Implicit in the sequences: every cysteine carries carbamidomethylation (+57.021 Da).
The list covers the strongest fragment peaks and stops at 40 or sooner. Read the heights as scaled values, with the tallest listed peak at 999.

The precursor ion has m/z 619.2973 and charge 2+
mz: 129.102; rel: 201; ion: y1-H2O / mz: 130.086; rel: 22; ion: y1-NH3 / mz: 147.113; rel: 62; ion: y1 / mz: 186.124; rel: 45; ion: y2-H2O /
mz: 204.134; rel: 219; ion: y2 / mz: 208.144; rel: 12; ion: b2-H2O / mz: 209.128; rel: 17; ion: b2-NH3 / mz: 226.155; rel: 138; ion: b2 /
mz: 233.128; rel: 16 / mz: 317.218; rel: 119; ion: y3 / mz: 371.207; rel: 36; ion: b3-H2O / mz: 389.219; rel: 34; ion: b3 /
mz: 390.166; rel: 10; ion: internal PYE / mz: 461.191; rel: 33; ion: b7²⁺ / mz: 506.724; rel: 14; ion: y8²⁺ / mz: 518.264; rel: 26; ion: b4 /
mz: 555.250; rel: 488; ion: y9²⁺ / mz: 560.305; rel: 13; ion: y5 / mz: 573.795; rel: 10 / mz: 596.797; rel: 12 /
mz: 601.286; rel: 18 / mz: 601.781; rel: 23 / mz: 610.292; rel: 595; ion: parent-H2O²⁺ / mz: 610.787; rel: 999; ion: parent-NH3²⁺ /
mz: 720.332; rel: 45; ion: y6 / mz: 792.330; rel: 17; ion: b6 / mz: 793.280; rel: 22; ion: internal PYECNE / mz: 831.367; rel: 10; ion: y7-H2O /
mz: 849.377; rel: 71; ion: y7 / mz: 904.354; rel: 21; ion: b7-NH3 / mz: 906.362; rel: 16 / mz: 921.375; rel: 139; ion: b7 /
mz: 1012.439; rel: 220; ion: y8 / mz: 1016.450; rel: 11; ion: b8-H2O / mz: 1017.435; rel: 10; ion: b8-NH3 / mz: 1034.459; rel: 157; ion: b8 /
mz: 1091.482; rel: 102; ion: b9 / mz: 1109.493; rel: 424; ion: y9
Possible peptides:
- KPYECNELGK: very strong
Mods: only the fixed ones
Calculated mass: 1236.5809 Da
Bonds covered: 9 of 9
Precursor neutral mass: 1236.580 Da
Order not fixed by the main ion series: none

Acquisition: MS2 fragmentation method: HCD. Origin: chemical peptide synthesis.